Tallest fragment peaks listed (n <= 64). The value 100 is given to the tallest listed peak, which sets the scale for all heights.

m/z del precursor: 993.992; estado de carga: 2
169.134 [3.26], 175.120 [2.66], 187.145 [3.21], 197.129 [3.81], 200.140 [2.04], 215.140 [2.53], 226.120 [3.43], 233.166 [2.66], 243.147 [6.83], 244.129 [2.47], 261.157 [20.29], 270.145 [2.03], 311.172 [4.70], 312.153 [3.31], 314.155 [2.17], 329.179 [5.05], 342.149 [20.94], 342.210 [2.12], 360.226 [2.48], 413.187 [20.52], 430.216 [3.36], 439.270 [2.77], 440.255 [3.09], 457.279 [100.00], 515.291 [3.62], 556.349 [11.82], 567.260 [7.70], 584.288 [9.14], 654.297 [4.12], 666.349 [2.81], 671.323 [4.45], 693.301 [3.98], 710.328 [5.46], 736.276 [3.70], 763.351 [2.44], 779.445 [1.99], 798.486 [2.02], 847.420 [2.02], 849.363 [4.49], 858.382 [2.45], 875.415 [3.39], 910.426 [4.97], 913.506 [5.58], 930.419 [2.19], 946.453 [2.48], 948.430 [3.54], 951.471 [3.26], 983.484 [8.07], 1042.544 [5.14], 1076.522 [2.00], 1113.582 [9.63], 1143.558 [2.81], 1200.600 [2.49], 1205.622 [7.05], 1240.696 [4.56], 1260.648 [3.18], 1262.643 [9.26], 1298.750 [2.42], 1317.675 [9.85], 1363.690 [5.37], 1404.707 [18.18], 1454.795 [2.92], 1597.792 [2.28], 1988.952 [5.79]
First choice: FLESFTGPVVFSVESEGR (high, 90%)
Chemical formula: C91H135N21O29; Monoisotopic mass: 1985.9735 Da; Explained intensity: 10%; From protein: Transcription-repair-coupling factor (mfd, A0A7H8UIK5); Position in protein: 377-394; Measured neutral mass: 1985.969 Da; Residues whose order the peaks leave open: F1-E3, S4-F5, P8-V10, F11-G17
Labelled peaks:
- 175.120: y1
- 910.426: y8
- 1205.622: y11
- 1262.643: y12
- 1363.690: y13
- 1597.792: y15
- 243.147: b2-H2O
- 233.166: a2

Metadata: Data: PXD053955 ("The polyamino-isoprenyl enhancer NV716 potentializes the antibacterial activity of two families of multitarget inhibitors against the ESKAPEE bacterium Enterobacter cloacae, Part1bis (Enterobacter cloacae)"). This sample is of Enterobacter cloacae origin. Sample details: strain: ATCC 23355; material: cell lysate; extract: streptavidin enrichment of click-labelled proteins. Proteolysis: trypsin. These spectra were measured on Q Exactive Plus. Multiply charged fragments may be listed at their singly charged m/z, since the data were charge-deconvoluted.